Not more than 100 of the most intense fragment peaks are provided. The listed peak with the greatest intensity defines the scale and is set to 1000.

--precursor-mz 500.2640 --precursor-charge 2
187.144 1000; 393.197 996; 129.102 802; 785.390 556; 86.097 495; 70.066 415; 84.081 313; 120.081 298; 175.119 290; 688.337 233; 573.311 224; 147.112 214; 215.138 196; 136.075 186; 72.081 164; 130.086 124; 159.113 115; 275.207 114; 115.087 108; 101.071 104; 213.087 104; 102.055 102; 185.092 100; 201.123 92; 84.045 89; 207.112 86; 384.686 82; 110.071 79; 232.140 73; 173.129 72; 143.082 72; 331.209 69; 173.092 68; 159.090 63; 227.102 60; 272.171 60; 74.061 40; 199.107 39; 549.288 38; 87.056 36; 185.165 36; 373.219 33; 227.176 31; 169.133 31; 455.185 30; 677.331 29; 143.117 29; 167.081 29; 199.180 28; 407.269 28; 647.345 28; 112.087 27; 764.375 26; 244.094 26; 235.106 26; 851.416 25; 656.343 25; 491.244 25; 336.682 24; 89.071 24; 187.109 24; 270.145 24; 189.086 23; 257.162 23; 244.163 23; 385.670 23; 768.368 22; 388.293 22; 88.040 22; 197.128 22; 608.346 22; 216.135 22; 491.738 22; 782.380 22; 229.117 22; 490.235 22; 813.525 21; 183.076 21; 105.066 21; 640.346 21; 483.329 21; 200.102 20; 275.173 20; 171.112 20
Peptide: TLPDNQVGR, probability 99%
Molecular formula: C41H70N14O15
Calculated mass: 998.5145 Da
Share of listed intensity explained: 57%
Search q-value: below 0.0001
Measured neutral mass: 998.513 Da
Order taken from the database: T1-L2, N5-Q6
Peak labels: 70.07: imm(P) | 72.08: imm(V) | 74.06: a1 | 84.05: imm(Q-NH3) | 86.10: imm(L/I) | 87.06: imm(N) | 88.04: imm(D) | 101.07: imm(Q) | 112.09: imm(R-NH3) | 175.12: y1 | 185.09: int PD-CO | 187.14: a2 | 197.13: b2-H2O | 213.09: int PD | 215.14: b2 | 232.14: y2 | 331.21: y3 | 384.69: y7-NH3²⁺ | 393.20: y7²⁺ | 455.19: int PDNQ | 573.31: y5 | 688.34: y6 | 768.37: y7-NH3 | 785.39: y7

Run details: Taxon: Nasonia vitripennis. Protein cleavage by trypsin. The instrument was Q Exactive HF.